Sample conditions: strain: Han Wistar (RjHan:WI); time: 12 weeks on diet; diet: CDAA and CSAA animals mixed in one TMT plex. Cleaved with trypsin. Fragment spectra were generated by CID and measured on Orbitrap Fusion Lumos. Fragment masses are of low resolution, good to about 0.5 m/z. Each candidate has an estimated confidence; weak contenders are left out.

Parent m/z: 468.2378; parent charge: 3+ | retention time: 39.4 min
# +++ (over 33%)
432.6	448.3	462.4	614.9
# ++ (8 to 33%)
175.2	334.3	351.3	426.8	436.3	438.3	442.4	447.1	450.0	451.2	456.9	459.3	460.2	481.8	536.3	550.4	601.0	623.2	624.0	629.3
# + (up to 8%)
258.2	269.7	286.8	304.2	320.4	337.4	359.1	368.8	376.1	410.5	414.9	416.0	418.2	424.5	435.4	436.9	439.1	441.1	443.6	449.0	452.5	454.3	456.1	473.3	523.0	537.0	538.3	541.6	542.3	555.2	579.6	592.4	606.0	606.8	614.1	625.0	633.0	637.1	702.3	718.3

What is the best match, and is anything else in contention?
[TMT6plex]-ERGEFNHER (0.99)

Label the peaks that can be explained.
y1+	175.2
y2+	304.2
b4++	351.3
b1+	359.1
y3+	441.1
parent-H2O+++	462.4
b6++	481.8
b7++	550.4
b8++	614.9
y5+	702.3

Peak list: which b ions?
b1, b4, b6, b7 and b8.

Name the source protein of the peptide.
Sodium/potassium-transporting ATPase subunit beta-1 (Atp1b1, P07340), residues 135 to 143.

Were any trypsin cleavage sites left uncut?
1 missed, following R2.